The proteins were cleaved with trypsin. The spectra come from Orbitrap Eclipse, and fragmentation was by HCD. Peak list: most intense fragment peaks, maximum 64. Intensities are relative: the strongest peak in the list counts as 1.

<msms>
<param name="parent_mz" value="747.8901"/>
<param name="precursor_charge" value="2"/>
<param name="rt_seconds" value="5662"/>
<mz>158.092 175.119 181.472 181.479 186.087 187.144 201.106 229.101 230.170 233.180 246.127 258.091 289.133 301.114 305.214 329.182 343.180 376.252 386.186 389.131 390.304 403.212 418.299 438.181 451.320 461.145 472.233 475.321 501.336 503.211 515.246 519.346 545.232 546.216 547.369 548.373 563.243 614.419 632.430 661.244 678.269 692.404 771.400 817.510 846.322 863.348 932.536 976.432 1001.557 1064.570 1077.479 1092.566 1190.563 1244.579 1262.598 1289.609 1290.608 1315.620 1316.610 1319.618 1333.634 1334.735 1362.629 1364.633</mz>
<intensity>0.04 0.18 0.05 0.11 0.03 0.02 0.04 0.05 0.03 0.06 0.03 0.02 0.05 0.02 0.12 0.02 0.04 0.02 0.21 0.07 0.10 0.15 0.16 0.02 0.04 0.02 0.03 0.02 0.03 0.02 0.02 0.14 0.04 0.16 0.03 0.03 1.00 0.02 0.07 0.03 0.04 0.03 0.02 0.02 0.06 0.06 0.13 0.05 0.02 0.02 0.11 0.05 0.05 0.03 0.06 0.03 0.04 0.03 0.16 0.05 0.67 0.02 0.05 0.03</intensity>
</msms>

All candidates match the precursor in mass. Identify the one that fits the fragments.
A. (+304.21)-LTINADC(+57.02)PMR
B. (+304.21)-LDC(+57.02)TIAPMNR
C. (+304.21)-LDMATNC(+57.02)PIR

A, namely (+304.21)-LTINADC(+57.02)PMR. Count the b and y ions that match: 13 for A, 3 for B and 3 for C.

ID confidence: 0.99
Annotation: 158.092 y1-17; 175.119 y1; 186.087 internal NA; 201.106 internal PM-28; 229.101 internal PM; 258.091 internal C(+57.02)P; 289.133 y2-17; 301.114 internal NAD; 305.214 intact tag; 329.182 internal TIN; 386.186 y3-17; 389.131 internal C(+57.02)PM; 390.304 a1; 403.212 y3; 418.299 b1; 461.145 internal NADC(+57.02); 501.336 b2-18; 519.346 b2; 545.232 y4-18; 546.216 y4-17; 563.243 y4; 614.419 b3-18; 632.430 b3; 661.244 y5-17; 678.269 y5; 817.510 b5; 846.322 y7-17; 863.348 y7; 932.536 b6; 976.432 y8; 1064.570 a7; 1077.479 y9; 1092.566 b7